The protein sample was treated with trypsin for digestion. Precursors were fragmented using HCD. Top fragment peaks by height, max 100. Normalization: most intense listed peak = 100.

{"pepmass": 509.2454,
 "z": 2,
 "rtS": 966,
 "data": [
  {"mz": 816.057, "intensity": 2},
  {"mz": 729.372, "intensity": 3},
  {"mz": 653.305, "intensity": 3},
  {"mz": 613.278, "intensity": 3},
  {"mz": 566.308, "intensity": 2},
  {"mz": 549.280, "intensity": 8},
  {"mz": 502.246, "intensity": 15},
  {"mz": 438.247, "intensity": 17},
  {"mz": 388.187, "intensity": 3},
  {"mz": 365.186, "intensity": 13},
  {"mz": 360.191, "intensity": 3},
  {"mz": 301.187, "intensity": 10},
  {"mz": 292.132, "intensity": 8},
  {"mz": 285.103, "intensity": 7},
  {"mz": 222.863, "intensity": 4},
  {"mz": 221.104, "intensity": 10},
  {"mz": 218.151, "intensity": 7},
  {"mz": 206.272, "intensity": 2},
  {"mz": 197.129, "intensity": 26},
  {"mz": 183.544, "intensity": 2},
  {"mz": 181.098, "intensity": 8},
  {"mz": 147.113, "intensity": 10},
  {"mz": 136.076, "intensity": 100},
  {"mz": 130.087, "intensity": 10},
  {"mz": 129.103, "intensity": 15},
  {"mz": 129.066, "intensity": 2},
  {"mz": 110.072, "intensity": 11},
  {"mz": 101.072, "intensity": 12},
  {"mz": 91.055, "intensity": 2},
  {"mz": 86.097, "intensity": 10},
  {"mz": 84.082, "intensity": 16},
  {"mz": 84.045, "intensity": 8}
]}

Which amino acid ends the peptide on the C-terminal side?
That is lysine (K).

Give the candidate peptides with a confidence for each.
[Gln->pyro-Glu]-QLYQHM[Oxidation]AK
Estimated confidence: very high, 99%

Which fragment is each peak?
y1 147.113
y2 218.151
y3 365.186
y4 502.246
b3 388.187
b5 653.305
y1-H2O 129.103
y1-NH3 130.087
y3-CH4SO 301.187
y4-CH4SO 438.247
y5-CH4SO 566.308
y5-NH3 613.278
y6-CH4SO 729.372
a1 84.045
a2 197.129
a3 360.191
int HM[Oxidation] 285.103
int YQ 292.132
imm K-NH3 84.082
imm L/I 86.097
imm Q 101.072
imm H 110.072
imm Y 136.076

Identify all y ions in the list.
y1, y2, y3 and y4.